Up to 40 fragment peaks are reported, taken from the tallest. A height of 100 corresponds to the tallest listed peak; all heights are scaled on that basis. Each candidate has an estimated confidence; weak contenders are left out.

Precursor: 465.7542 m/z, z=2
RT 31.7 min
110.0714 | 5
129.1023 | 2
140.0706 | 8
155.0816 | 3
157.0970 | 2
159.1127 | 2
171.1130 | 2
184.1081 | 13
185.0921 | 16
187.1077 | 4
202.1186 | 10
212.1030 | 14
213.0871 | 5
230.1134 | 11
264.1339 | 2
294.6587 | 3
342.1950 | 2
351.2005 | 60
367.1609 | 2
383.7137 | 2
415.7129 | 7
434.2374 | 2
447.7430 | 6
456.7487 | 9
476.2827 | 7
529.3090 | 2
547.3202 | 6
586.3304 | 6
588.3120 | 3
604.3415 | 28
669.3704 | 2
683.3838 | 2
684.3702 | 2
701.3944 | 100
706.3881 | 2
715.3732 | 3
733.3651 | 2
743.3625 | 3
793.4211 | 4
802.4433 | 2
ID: QTPGATRSL, 99%
Modified residues: none
Chemical formula: C38H67N13O14
Precursor mass error: +0.9 ppm
Intensity explained: 74%
Backbone bonds with an ion: 5 of 8
Residues whose order the peaks leave open: T6-L9
Marked peaks: 701.3944 [y7], 351.2005 [y7^2], 604.3415 [y6], 212.1030 [b2-18], 230.1134 [b2], 202.1186 [a2], 456.7487 [precursor-18^2], 476.2827 [y4], 547.3202 [y5], 586.3304 [y6-18], 213.0871 [b2-17], 155.0816 [internal-PG], 684.3702 [y7-17], 342.1950 [y7-18^2], 367.1609 [b4-17], 529.3090 [y5-18], 683.3838 [y7-18], 802.4433 [y8]

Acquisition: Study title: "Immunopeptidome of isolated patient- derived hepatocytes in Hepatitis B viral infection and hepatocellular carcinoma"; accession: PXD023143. The sample was prepared from Homo sapiens. Experimental condition: extract: HLA-I bound peptides (immunoprecipitation). The peptides were not produced by a protease digestion step. Setup: Orbitrap Fusion Lumos, HCD.